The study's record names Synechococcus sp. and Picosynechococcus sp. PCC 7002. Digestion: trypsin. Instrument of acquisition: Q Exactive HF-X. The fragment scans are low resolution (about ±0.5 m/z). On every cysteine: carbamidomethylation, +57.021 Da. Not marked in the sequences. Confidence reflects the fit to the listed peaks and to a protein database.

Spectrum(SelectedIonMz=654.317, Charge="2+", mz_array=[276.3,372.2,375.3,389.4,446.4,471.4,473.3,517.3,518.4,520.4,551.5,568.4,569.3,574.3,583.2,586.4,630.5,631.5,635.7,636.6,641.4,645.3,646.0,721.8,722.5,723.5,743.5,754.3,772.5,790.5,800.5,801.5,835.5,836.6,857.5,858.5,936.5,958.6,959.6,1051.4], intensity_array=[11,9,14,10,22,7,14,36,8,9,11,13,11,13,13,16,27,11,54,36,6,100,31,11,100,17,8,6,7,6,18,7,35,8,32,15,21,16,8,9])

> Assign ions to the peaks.
722.5 is y6; 645.3 is p-H2O++; 835.5 is y7; 936.5 is y8; 723.5 is y6 M+1; 586.4 is b6; 473.3 is b5; 568.4 is b6-H2O; 276.3 is y2; 389.4 is y3; 372.2 is b4; 520.4 is y4; 836.6 is y7 M+1

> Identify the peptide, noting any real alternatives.
- AANDTISDMLTR (99%)

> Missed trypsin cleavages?
Missed sites: 0.

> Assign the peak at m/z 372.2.
At m/z 372.2 the ion is b4, which denotes the first 4 residues (AAND), charge 1+.